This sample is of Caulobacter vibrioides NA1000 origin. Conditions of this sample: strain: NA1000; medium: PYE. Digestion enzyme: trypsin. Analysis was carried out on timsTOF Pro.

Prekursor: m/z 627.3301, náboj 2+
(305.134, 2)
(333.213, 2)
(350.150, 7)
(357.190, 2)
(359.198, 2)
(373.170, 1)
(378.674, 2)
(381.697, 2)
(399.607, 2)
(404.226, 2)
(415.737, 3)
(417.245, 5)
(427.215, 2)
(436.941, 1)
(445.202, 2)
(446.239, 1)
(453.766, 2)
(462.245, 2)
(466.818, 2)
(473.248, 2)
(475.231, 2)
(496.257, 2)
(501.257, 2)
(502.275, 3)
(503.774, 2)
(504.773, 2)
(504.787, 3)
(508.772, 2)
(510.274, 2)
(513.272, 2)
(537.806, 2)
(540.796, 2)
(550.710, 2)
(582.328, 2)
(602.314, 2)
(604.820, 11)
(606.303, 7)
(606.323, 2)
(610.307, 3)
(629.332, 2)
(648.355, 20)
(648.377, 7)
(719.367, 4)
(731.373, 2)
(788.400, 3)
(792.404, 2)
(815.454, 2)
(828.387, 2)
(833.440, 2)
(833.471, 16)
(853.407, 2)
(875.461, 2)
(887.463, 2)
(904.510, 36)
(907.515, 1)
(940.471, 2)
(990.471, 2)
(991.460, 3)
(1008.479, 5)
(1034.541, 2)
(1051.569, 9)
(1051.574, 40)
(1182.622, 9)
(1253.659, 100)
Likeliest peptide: AMFAK[Carbamidomethyl]SVESVK (confidence 90%)
PTMs: carbamidomethylation on K5 | Formula: C55H92N14O17S | Theoretical neutral mass: 1252.6486 Da | Matched intensity: 69% | Backbone bonds with an ion: 8 of 10 | Source protein: Malate dehydrogenase (mdh, B8GVT2) | Protein positions: 296-306 | Measured neutral mass: 1252.646 Da
Fragment annotation:
mz,ion
333.213,y3
350.150,b3
404.226,internal-FAK[Carbamidomethyl]
417.245,y7^2
606.303,b5
648.355,y6
792.404,b7
815.454,y7-H2O
833.471,y7
904.510,y8
990.471,b9-H2O
991.460,b9-NH3
1008.479,b9
1034.541,y9-NH3
1051.574,y9
1182.622,y10
1253.659,prec